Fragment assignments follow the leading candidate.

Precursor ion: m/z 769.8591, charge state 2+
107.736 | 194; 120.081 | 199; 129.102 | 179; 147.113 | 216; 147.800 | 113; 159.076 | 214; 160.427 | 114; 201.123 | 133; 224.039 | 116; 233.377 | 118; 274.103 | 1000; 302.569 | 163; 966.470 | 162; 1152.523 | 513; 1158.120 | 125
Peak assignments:
* 147.113 = y1 +K
* 966.470 = y8
* 1152.523 = y10 +GE
* 159.076 = b2 +TG
* 274.103 = b3 +D
* 129.102 = y1-H2O
* 120.081 = imm F
Proposed peptides: {"TGDIGEFDSYGHLK": "good, 90%"}
Modified residues: none | Theoretical neutral mass: 1537.7049 Da | Share of listed intensity explained: 70% | Species: Aspergillus brasiliensis | Precursor neutral mass: 1537.704 Da | Stretches of unproven order: T1-G2, G5-E6, F7-L13

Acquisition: The sample derives from Aspergillus brasiliensis CBS 101740. The sample: strain: CBS 101740; material: conidia; treatment: pulsed light; dose: 1.24 J/cm2. Enzyme used for proteolysis: trypsin. MS instrument: Q Exactive HF.